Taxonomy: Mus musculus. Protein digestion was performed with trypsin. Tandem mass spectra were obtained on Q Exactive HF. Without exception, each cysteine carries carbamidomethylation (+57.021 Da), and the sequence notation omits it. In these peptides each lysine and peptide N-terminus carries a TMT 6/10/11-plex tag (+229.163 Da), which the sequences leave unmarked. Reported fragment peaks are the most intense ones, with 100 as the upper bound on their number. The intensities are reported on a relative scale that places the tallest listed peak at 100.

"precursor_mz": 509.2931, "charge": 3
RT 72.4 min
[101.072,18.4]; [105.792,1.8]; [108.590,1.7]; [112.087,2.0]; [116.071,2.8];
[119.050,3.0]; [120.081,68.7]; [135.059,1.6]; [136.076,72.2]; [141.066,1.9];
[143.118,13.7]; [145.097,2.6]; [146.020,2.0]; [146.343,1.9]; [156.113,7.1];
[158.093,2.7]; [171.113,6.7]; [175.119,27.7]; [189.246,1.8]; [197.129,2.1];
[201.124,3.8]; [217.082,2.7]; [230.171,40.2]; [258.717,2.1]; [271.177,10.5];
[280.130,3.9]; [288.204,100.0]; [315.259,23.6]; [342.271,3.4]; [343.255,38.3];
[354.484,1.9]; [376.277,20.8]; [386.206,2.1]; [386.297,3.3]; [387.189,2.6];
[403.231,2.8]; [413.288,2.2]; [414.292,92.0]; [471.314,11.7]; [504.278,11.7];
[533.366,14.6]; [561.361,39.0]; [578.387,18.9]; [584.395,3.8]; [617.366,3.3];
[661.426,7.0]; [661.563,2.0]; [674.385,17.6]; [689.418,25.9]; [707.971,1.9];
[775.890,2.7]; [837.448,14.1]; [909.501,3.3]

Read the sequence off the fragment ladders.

Given a precursor m/z of 509.2931 and a charge of 3+, the neutral mass equals 1524.857 Da.

y series read C-terminus first; origin at water plus a proton (19.018):
y1 175.119: +156.101 = R
y2 288.204: +113.085 = L/I
y3 403.231: +115.027 = D
y4 504.278: +101.047 = T
y5 617.366: +113.088 = L/I
y6 674.385: +57.019 = G
y7 837.448: +163.063 = Y
Last y ion to whole peptide (MH+): 688.42 = an unresolved gap

The b series goes from the N-terminus, and its starting value is a proton (1.007):
b1 343.255: +342.248 = L/I with the terminal +229.16
b2 414.292: +71.037 = A
b3 561.361: +147.069 = F
b4 689.418: +128.057 = Q
b6 909.501: +220.083 = a mass that would fit G + Y

Calculated mass 1524.850 Da; matched peptide IAFQYGITDLR. The mass differences alone cannot distinguish L from I.

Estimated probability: 99%
Peak identities: 101.072 is Imm-Q, 112.087 is Imm-R-NH3, 120.081 is Imm-F, 136.076 is Imm-Y, 143.118 is internal GI-CO, 158.093 is y1-NH3+, 171.113 is internal GI, 175.119 is y1+, 217.082 is internal TD, 230.171 is whole tag, 271.177 is y2-NH3+, 288.204 is y2+, 315.259 is a1+, 343.255 is b1+, 386.206 is y3-NH3+, 386.297 is a2+, 387.189 is internal GITD, 403.231 is y3+, 414.292 is b2+, 504.278 is y4+, 533.366 is a3+, 561.361 is b3+, 617.366 is y5+, 661.426 is a4+, 674.385 is y6+, 689.418 is b4+, 837.448 is y7+, 909.501 is b6+